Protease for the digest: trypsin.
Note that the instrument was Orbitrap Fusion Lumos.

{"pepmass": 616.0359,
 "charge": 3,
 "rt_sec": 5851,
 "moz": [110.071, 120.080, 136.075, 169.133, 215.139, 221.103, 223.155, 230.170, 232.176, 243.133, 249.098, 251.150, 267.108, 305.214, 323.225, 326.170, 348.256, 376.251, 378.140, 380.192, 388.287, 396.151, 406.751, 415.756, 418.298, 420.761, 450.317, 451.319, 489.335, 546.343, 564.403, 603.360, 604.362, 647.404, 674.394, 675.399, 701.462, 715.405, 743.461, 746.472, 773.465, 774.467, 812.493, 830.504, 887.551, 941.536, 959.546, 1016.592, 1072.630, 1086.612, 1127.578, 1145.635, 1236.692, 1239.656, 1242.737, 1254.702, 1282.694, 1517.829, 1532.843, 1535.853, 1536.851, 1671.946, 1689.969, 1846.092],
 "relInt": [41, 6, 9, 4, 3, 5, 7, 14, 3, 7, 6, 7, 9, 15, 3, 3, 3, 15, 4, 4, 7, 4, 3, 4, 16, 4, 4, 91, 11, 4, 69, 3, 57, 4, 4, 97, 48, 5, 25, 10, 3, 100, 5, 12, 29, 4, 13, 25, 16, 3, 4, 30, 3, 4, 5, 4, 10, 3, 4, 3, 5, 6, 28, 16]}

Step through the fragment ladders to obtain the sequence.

The neutral mass of the precursor (m/z 616.0359, 3+) is 1845.086 Da.

y series, C-terminal end first, starting from the mass of water plus a proton (19.018):
y1 451.319: +432.301 = K(+304.21)
y2 564.403: +113.084 = L/I
y3 701.462: +137.059 = H
y4 830.504: +129.042 = E
y5 959.546: +129.042 = E
y6 1072.630: +113.084 = L/I
y8 1242.737: +170.107 = a gap (could be A + V, or G + L/I, in either order)
Spacing between the final y ion and MH+: 603.36 = a gap (could be L/I + W, after taking off the terminal +304.21, in either order)

From the N-terminus, the b series, with one proton (1.007) as its origin:
b1 376.251: +375.244 = A with the terminal +304.21
b2 489.335: +113.084 = L/I
b3 604.362: +115.027 = D
b4 675.399: +71.037 = A
b5 774.467: +99.068 = V
b6 887.551: +113.084 = L/I
b7 1016.592: +129.041 = E
b8 1145.635: +129.043 = E
b9 1282.694: +137.059 = H
Final b -> MH+ less water: 545.39 = a gap (could be K(+304.21) + L/I, in either order)

Peptide matched to the spectrum: [TMTpro]-ALDAVLEEHLK[TMTpro], computed mass 1845.086 Da. The steps do not tell L from I, so the letters chosen there are not shown by the ladders.

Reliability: secure
Assignments: {"imm. H": 110.071, "int. LE-CO": 215.139, "int. HL-CO": 223.155, "int. LE": 243.133, "int. EH-H2O": 249.098, "int. HL": 251.150, "int. EH": 267.108, "intact tag": 305.214, "a1": 348.256, "b1": 376.251, "int. EEH-H2O": 378.140, "int. EHL": 380.192, "int. EEH": 396.151, "y4-H2O^2+": 406.751, "y4^2+": 415.756, "y1": 451.319, "b2": 489.335, "y2": 564.403, "b3": 604.362, "a4": 647.404, "b4": 675.399, "y3": 701.462, "a5": 746.472, "b5": 774.467, "y4-H2O": 812.493, "y4": 830.504, "b6": 887.551, "y5-H2O": 941.536, "y5": 959.546, "b7": 1016.592, "y6": 1072.630, "b8": 1145.635, "y8": 1242.737, "a9": 1254.702, "b9": 1282.694, "prec": 1846.092}